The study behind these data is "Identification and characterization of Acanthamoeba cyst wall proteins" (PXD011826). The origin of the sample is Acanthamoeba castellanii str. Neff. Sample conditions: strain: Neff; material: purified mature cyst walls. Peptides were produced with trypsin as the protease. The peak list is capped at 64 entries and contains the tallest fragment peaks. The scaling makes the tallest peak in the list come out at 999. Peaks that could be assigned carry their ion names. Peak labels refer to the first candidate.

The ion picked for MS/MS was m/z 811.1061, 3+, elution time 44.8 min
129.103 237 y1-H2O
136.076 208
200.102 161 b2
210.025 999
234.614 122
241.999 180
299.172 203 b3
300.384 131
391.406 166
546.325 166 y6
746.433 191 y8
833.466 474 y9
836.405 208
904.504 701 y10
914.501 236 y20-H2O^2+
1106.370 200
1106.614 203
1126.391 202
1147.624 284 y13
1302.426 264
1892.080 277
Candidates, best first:
  QAVDTATAIKDAVGSVASTVASALGK (prob. 0.90)
PTMs: none
Formula: C103H179N29O38
Error: -0.0 ppm
Share of listed intensity explained: 46%
Bond coverage: 7 of 25
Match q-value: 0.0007
Protein: Catalase (ACA1_014370, L8GNF3)
Residues: 6-31
Protein's organism: Acanthamoeba castellanii